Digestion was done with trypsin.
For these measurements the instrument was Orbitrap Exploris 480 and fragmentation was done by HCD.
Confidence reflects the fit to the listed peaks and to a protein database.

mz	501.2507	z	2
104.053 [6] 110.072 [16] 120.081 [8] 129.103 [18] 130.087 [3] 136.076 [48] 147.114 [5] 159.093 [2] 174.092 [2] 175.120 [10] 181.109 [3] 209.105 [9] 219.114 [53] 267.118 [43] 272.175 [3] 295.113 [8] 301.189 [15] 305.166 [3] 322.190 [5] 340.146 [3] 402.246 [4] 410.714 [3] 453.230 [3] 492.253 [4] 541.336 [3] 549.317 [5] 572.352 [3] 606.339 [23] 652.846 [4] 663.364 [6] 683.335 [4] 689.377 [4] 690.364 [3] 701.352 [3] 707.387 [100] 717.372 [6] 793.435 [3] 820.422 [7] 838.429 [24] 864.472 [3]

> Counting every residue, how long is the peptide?
The peptide is 8 residues long.

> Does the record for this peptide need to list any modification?
No reportable modification.

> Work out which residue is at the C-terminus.
It is arginine (R).

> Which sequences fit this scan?
1. YMTGNIFR	0.99

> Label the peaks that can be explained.
707.387,y_6
136.076,Imm-Y
267.118,a_2
838.429,y_7
606.339,y_5
175.120,y_1
295.113,b_2
120.081,Imm-F
820.422,y_7-H2O
104.053,Imm-M
549.317,y_4
322.190,y_2
689.377,y_6-H2O
410.714,y_7-H2O++
690.364,y_6-NH3
305.166,y_2-NH3

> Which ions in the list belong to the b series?
b2.

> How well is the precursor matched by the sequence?
That is an error of +6.8 ppm, since the calculated m/z is 501.2473.

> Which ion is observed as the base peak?
The ion at m/z 707.387 is y_6, corresponding to the last 6 residues (TGNIFR), charge 1+.